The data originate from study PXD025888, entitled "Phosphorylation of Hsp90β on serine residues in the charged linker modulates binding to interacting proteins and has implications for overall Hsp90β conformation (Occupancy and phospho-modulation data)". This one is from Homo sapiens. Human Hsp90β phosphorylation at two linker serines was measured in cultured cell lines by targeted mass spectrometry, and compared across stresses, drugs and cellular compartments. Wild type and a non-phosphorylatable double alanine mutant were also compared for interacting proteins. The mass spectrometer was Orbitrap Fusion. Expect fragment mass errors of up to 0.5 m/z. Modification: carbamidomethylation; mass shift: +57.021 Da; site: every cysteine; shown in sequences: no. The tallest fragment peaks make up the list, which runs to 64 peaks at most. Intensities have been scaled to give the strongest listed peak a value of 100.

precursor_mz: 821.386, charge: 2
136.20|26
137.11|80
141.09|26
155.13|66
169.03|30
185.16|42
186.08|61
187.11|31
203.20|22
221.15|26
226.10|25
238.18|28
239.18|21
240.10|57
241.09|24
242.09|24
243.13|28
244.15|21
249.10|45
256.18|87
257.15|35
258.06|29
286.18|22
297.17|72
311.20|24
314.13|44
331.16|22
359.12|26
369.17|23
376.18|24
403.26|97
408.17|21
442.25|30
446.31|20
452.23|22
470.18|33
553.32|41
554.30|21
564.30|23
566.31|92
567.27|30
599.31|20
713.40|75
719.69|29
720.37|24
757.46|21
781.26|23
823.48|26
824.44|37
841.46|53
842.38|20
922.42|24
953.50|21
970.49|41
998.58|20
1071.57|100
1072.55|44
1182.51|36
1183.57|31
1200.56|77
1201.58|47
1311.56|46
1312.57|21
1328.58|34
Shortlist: {"ANQQETEQFYFTK(+8.01)": "99%"}
Elemental formula: C67[13C]6H104N16[15N]2O25; Calculated mass: 1640.7562 Da; Matched intensity: 56%; Bond coverage: 11 of 12; From protein: SLIT-ROBO Rho GTPase-activating protein 2 (SRGAP2, O75044); Organism: Homo sapiens; Precursor neutral mass: 1640.757 Da; Residues whose order the peaks leave open: A1-N2
Fragment assignments:
ion	m/z
y1	155.13
y2	256.18
y3	403.26
y4	566.31
y5	713.40
y6	841.46
y7	970.49
y8	1071.57
y9	1200.56
y10	1328.58
b2	186.08
b3	314.13
b4	442.25
y1-H2O	137.11
y2-H2O	238.18
y6-H2O	823.48
y7-NH3	953.50
b2-NH3	169.03
b3-NH3	297.17
b5-H2O	553.32
a3	286.18
imm(Y)	136.20
y4 13C	567.27
y6 13C	842.38
y8 13C	1072.55
y9 13C	1201.58